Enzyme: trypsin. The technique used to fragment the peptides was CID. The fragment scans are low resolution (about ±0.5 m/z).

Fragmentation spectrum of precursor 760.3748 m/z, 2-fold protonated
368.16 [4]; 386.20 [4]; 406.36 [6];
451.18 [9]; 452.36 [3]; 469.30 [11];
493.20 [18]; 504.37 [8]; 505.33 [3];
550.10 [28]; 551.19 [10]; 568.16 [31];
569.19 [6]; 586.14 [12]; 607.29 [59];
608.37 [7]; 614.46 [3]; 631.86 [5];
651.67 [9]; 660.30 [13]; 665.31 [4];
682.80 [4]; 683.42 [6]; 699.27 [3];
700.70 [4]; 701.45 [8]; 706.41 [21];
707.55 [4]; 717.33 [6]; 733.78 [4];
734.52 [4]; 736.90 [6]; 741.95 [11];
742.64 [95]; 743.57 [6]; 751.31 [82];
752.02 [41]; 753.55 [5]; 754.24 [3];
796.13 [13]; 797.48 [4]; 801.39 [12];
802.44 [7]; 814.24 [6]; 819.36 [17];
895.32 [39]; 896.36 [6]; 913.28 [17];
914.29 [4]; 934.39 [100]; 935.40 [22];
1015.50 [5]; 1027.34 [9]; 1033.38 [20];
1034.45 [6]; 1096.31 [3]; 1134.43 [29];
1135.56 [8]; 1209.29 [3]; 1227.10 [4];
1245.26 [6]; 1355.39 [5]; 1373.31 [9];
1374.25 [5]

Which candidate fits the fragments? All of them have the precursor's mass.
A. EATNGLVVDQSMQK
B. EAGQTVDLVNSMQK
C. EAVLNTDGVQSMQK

B = EAGQTVDLVNSMQK. b and y ions that find a matching peak: 8 for A, 19 for B and 7 for C.

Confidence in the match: 0.99
Labelled peaks: 368.16 = b4-H2O, 493.20 = y4, 568.16 = b6-H2O or y10²⁺, 586.14 = b6, 607.29 = y5, 608.37 = y5 13C, 631.86 = y11²⁺, 660.30 = y12²⁺, 706.41 = y6, 707.55 = y6 13C, 751.31 = prec-H2O²⁺, 801.39 = y7-H2O, 802.44 = y7-H2O 13C, 814.24 = b8, 819.36 = y7, 895.32 = b9-H2O, 913.28 = b9, 914.29 = b9 13C, 934.39 = y8, 935.40 = y8 13C, 1027.34 = b10, 1033.38 = y9, 1034.45 = y9 13C, 1096.31 = b11-H2O, 1134.43 = y10, 1135.56 = y10 13C